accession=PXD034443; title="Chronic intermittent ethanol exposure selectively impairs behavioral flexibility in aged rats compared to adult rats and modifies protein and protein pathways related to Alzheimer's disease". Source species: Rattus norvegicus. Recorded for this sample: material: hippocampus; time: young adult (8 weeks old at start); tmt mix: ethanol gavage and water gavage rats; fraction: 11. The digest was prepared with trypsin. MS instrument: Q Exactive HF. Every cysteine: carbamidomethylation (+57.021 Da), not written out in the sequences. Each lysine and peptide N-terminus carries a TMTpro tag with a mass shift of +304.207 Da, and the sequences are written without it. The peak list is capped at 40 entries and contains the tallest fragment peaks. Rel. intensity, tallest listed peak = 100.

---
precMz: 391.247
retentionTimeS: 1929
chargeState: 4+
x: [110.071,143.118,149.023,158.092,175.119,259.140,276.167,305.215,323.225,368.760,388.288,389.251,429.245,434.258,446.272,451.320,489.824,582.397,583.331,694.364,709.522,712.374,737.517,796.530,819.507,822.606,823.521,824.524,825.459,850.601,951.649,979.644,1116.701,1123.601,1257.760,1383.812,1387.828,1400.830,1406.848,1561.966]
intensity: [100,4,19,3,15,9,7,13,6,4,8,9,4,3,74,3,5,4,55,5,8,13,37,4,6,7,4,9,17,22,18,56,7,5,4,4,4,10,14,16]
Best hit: KLEHGLTR
How sure: high
Bonds covered: 7 of 7 | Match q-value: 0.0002 | From protein: Syndetin (Vps50, F1LSG8) | Protein positions: 379-386 | Order taken from the database: none
Ion assignments: 175.119: y1; 276.167: y2; 389.251: y3; 446.272: y4; 583.331: y5; 712.374: y6; 825.459: y7; 737.517: b1; 850.601: b2; 979.644: b3; 1116.701: b4; 158.092: y1-NH3; 259.140: y2-NH3; 429.245: y4-NH3; 694.364: y6-H2O; 709.522: a1; 822.606: a2; 951.649: a3; 1561.966: p; 110.071: imm(H); 305.215: cleaved tag